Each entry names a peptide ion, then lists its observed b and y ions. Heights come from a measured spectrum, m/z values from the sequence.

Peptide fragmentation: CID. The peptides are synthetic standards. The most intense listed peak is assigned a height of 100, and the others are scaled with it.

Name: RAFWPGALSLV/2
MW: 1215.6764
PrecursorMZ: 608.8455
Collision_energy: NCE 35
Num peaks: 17
231.170 7 y2
318.202 7 y3
375.214 10 b3
393.706 2 b7^2+
431.286 10 y4
450.248 10 b8^2+
493.764 14 b9^2+
502.324 7 y5
550.306 100 b10^2+
559.345 21 y6
561.293 52 b4
656.398 43 y7
786.405 21 b7
842.477 10 y8
899.489 29 b8
986.521 29 b9
1099.605 5 b10

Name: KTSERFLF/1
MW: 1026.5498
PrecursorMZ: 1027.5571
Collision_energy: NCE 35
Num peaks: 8
446.225 3 b4
582.340 75 y4
602.326 52 b5
711.382 12 y5
749.394 26 b6
798.414 32 y6
862.478 100 b7
899.462 21 y7

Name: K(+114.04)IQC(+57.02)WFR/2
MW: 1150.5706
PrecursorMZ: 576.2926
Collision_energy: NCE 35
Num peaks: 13
175.119 4 y1
322.187 20 y2
322.663 3 b4^2+
356.229 24 b2
484.288 22 b3
489.237 2 b6^2+
508.267 15 y3
644.318 6 b4
668.297 45 y4
796.356 100 y5
830.398 11 b5
909.440 7 y6
977.466 12 b6

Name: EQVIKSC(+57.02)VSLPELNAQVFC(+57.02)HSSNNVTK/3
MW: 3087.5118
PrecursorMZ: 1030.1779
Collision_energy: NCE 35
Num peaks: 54
347.229 2 y3
357.177 5 b3
443.723 2 y8^2+
461.272 3 y4
470.261 4 b4
523.738 2 y9^2+
575.315 2 y5
597.272 7 y10^2+
598.356 3 b5
621.332 1 b11^2+
646.806 5 y11^2+
662.347 6 y6
685.388 4 b6
710.836 2 y12^2+
742.395 2 b13^2+
746.354 10 y13^2+
749.379 17 y7
799.416 5 b14^2+
803.376 8 y14^2+
834.935 3 b15^2+
845.419 5 b7
859.918 6 y15^2+
886.438 18 y8
898.964 4 b16^2+
924.439 4 y16^2+
944.487 22 b8
948.498 11 b17^2+
972.965 100 y17^2+
1022.033 10 b18^2+
1046.468 14 y9
1073.023 38 y19^2+
1122.557 13 y20^2+
1144.603 20 b10
1170.577 4 b20^2+
1193.537 36 y10
1202.573 23 y21^2+
1214.093 16 b21^2+
1241.656 2 b11
1246.089 83 y22^2+
1257.609 2 b22^2+
1292.605 17 y11
1310.136 46 y23^2+
1314.631 7 b23^2+
1366.678 22 y24^2+
1370.698 4 b12
1371.652 8 b24^2+
1416.213 3 y25^2+
1420.664 11 y12
1471.710 7 b26^2+
1483.782 3 b13
1491.701 4 y13
1605.744 3 y14
1668.863 2 b15
1944.923 3 y17

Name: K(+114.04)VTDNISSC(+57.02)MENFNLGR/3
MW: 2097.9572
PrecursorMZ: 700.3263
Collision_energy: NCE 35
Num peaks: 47
222.134 3 b3^2+
230.137 4 y4^2+
232.140 25 y2
279.648 5 b4^2+
303.672 2 y5^2+
336.669 4 b5^2+
342.214 20 b2
345.224 28 y3
360.693 5 y6^2+
393.211 4 b6^2+
425.214 10 y7^2+
436.727 21 b7^2+
443.261 13 b3
459.267 65 y4
480.243 18 b8^2+
490.735 28 y8^2+
558.288 27 b4
560.259 32 b9^2+
570.750 38 y9^2+
606.336 72 y5
614.266 48 y10^2+
625.779 47 b10^2+
657.782 73 y11^2+
672.331 89 b5
690.300 36 b11^2+
714.324 7 y12^2+
720.379 84 y6
747.322 54 b12^2+
771.345 14 y13^2+
785.415 60 b6
820.856 39 b13^2+
828.859 17 y14^2+
849.421 69 y7
872.447 37 b7
877.877 69 b14^2+
879.383 39 y15^2+
928.917 51 y16^2+
934.419 100 b15^2+
959.479 24 b8
962.930 21 b16^2+
980.462 27 y8
1119.510 15 b9
1140.492 18 y9
1227.525 8 y10
1250.550 5 b10
1314.557 5 y11
1379.593 1 b11

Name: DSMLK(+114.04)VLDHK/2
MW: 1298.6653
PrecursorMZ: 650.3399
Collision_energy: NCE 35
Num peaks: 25
203.066 3 b2
284.172 67 y2
306.179 5 y5^2+
334.107 23 b3
345.168 2 b5^2+
394.702 2 b6^2+
399.199 44 y3
427.248 9 y6^2+
447.191 18 b4
451.244 1 b7^2+
483.790 42 y7^2+
508.758 2 b8^2+
512.283 49 y4
549.310 49 y8^2+
577.287 5 b9^2+
592.826 2 y9^2+
611.351 99 y5
689.329 28 b5
788.397 29 b6
853.489 100 y6
901.481 40 b7
966.573 36 y7
1016.508 55 b8
1097.614 5 y8
1153.567 27 b9

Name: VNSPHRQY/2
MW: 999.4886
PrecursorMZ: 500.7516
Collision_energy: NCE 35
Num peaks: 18
182.081 2 y1
214.119 30 b2
301.151 25 b3
302.154 36 y4^2+
310.140 9 y2
346.185 2 b6^2+
350.680 25 y5^2+
394.196 71 y6^2+
398.203 4 b4
410.215 60 b7^2+
451.217 35 y7^2+
466.241 49 y3
535.262 19 b5
603.300 12 y4
691.363 29 b6
700.353 100 y5
787.385 44 y6
819.422 2 b7

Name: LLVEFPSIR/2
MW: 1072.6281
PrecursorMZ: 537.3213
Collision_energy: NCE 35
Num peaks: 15
227.175 36 b2
310.182 2 y5^2+
326.244 15 b3
375.235 4 y3
424.237 36 y7^2+
455.286 17 b4
472.288 43 y4
480.779 5 y8^2+
602.355 21 b5
619.356 51 y5
699.408 2 b6
748.399 57 y6
847.467 100 y7
899.524 2 b8
960.551 1 y8

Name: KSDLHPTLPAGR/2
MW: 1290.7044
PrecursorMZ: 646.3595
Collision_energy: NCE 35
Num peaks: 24
303.178 2 y3
331.161 4 b3
356.211 1 y7^2+
400.230 11 y4
424.741 4 y8^2+
444.245 5 b4
446.748 2 b8^2+
481.283 5 y9^2+
513.314 3 y5
530.793 2 b10^2+
538.796 21 y10^2+
559.304 4 b11^2+
581.304 53 b5
582.312 30 y11^2+
614.362 9 y6
678.357 2 b6
711.415 100 y7
779.405 1 b7
848.474 18 y8
892.489 7 b8
961.558 10 y9
1076.585 5 y10
1117.600 1 b11
1163.617 4 y11

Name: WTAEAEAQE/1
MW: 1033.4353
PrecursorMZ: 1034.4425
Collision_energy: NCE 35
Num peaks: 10
476.199 2 y4
488.214 7 b4
547.236 9 y5
559.251 12 b5
676.278 8 y6
688.294 37 b6
747.316 13 y7
759.331 46 b7
848.363 2 y8
887.389 100 b8

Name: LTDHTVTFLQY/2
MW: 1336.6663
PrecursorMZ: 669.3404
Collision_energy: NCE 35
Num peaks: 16
310.140 17 y2
423.224 14 y3
458.232 6 b8^2+
467.225 2 b4
504.761 3 y8^2+
514.774 32 b9^2+
562.275 2 y9^2+
568.273 3 b5
570.292 26 y4
578.803 100 b10^2+
612.798 2 y10^2+
768.389 18 b7
770.408 1 y6
915.457 39 b8
1028.541 46 b9
1156.600 9 b10

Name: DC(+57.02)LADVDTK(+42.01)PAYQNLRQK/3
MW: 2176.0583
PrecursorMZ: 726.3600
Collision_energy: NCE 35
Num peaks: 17
276.065 9 b2
389.149 10 b3
460.186 8 b4
559.309 7 y9^2+
575.213 6 b5
644.362 3 y10^2+
674.281 11 b6
694.886 8 y11^2+
752.399 32 y12^2+
801.934 25 y13^2+
859.447 65 y14^2+
890.356 1 b8
894.966 100 y15^2+
951.508 52 y16^2+
951.954 22 b16^2+
1015.984 17 b17^2+
1060.462 1 b9

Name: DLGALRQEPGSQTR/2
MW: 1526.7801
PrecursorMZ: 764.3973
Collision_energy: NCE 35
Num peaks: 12
357.177 1 b4
529.771 1 y9^2+
586.313 2 y10^2+
626.362 2 b6
645.331 29 y6
650.342 5 y12^2+
706.884 100 y13^2+
754.421 3 b7
774.374 1 y7
883.463 22 b8
902.433 4 y8
1252.628 1 b12

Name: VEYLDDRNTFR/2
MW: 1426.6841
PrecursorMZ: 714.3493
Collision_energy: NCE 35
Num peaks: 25
229.118 6 b2
322.187 5 y2
347.193 34 y5^2+
392.182 9 b3
404.707 55 y6^2+
423.235 5 y3
446.214 3 b7^2+
462.220 4 y7^2+
505.266 2 b4
518.762 3 y8^2+
537.278 17 y4
553.759 2 b9^2+
600.294 100 y9^2+
620.293 6 b5
627.293 2 b10^2+
664.815 5 y10^2+
693.379 39 y5
735.320 7 b6
808.406 8 y6
891.421 2 b7
923.433 3 y7
1005.464 5 b8
1036.517 3 y8
1106.511 2 b9
1253.580 15 b10